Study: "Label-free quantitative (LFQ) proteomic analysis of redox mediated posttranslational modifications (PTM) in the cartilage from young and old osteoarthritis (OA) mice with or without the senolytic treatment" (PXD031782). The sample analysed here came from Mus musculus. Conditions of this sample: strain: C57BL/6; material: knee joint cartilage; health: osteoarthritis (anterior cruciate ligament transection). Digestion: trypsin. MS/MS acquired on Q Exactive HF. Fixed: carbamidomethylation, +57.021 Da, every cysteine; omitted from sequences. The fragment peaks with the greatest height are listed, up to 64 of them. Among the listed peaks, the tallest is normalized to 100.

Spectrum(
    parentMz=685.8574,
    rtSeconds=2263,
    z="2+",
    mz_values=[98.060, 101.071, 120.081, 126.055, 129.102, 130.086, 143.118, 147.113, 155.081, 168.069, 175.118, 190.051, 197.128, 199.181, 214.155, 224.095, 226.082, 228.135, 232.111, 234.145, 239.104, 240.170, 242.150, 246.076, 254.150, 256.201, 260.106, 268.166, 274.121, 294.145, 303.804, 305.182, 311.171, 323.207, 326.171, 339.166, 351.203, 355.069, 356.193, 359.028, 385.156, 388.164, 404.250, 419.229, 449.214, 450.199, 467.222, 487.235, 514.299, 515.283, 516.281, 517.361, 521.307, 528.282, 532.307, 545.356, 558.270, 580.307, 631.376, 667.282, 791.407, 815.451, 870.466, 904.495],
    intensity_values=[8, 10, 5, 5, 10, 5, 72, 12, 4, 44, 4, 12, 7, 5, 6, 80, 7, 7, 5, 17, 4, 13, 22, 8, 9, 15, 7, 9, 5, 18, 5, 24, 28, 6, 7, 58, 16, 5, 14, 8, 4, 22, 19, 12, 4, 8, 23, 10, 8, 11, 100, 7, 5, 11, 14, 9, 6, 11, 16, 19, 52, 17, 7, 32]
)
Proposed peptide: [-17.0265]-QNLQICVQVASK
Conf.: very high, 99%
Alternative assignments: none
Mods: cyclisation to pyroglutamate on the N-terminus; Matched intensity: 40%; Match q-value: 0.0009; Neutral mass: 1369.700 Da
Matched peaks: 101.071: imm(Q), 129.102: y_1-H2O, 130.086: y_1-NH3, 147.113: y_1, 226.082: b_2, 234.145: y_2, 305.182: y_3, 311.171: a_3, 339.166: b_3, 356.193: int NLQ, 388.164: int CVQ, 404.250: y_4, 449.214: b_4-H2O, 450.199: b_4-NH3, 467.222: b_4, 487.235: int CVQV, 514.299: y_5-H2O, 515.283: y_5-NH3, 532.307: y_5, 580.307: b_5, 631.376: y_6, 791.407: y_7, 904.495: y_8